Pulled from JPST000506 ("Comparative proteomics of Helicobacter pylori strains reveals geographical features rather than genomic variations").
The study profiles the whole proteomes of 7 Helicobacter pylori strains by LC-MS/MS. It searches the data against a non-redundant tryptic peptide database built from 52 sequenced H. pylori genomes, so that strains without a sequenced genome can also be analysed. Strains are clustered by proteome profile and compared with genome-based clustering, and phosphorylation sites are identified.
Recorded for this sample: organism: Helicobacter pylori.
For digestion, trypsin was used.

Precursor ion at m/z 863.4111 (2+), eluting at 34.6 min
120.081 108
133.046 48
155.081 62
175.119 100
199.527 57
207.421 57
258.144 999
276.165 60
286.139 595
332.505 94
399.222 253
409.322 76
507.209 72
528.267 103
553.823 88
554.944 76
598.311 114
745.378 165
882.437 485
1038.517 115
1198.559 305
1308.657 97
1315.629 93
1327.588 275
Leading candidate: (cam)-DLLEC(cam)GVHFGHQTR 0.65; alternatively D(cam)LLEC(cam)GVHFGHQTR 0.05
The doubt is over which residue is modified.
Peak identities (top candidate):
| m/z | ion |
|---|---|
| 120.081 | immonium F |
| 175.119 | y(1) |
| 258.144 | a(2) |
| 276.165 | y(2) |
| 286.139 | b(2) |
| 399.222 | b(3) |
| 528.267 | b(4) |
| 598.311 | y(5) |
| 745.378 | y(6) |
| 882.437 | y(7) |
| 1038.517 | y(9) |
| 1198.559 | y(10) |
| 1327.588 | y(11) |